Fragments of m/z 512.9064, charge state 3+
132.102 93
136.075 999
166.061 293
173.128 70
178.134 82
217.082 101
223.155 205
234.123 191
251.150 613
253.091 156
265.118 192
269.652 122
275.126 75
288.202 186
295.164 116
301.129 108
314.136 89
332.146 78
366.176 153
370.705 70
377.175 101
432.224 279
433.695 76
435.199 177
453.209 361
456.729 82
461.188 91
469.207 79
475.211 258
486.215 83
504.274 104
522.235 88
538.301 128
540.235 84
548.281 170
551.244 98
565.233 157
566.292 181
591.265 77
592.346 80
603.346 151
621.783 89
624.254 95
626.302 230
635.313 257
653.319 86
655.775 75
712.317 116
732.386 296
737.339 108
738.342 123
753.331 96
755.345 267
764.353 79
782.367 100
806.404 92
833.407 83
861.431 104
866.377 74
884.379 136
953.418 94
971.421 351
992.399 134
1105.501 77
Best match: DSIHSLFDAQM[Oxidation]TR (fairly confident)
PTMs: oxidation on M11
Theoretical neutral mass: 1535.7038 Da
Precursor mass error: -4.2 ppm
Explained intensity: 15%
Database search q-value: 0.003
Protein's organism: Homo sapiens
Precursor neutral mass: 1535.697 Da
Order taken from the database: D1-H4, D8-R13
Fragment assignments:
- 453.209: b4
- 635.313: b6-H2O
- 435.199: b4-H2O
- 884.379: y7
- 737.339: y6
- 782.367: b7-H2O
- 522.235: b5-H2O
- 653.319: b6
- 540.235: b5
- 433.695: y7-H2O++
- 866.377: y7-H2O

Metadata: The origin of the sample is Homo sapiens. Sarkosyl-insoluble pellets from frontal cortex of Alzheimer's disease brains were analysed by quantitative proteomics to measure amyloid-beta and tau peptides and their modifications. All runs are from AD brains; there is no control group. Experimental condition: material: frontal cortex; clinical group: Alzheimer's disease. The peptides come from proteins digested with trypsin. Instrument used: Orbitrap Eclipse. Fragmentation used: HCD.